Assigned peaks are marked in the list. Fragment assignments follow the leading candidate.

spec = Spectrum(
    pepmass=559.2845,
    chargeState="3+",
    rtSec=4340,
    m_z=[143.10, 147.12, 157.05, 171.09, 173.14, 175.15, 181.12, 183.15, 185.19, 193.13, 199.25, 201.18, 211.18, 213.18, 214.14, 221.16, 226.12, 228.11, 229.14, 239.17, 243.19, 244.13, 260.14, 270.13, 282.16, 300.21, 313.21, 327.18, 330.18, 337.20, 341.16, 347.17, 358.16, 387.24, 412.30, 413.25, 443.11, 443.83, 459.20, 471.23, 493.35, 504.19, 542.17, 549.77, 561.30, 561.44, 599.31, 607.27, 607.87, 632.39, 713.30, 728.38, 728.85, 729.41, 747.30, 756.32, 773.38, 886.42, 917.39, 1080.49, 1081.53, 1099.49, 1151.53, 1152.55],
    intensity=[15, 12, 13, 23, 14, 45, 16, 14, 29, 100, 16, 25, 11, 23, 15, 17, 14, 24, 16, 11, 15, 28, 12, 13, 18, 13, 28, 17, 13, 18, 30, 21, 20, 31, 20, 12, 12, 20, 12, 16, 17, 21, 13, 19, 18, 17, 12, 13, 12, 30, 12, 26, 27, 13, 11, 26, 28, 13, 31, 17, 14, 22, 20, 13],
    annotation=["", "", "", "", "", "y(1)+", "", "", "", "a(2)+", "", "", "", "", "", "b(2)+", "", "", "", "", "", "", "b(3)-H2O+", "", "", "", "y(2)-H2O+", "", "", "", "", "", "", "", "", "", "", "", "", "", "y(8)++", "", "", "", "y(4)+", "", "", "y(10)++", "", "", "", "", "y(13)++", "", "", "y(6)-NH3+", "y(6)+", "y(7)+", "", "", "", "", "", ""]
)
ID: GYGGQDIVLPDETRR
Confidence in the match: almost certain
Molecular formula: C71H114N22O25
Mass error: -0.5 ppm
Intensity explained: 27%
Protein match: Replication-associated recombination protein A (rarA, P0AAZ6)
Organism: Escherichia coli

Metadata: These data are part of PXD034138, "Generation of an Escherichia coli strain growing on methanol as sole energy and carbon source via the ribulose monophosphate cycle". The sample was sourced from Escherichia coli. Recorded for this sample: material: cells. Proteolysis was carried out with trypsin. The instrument in this experiment was Orbitrap Fusion Lumos. Low-resolution MS/MS; allow 0.5 m/z on fragment masses.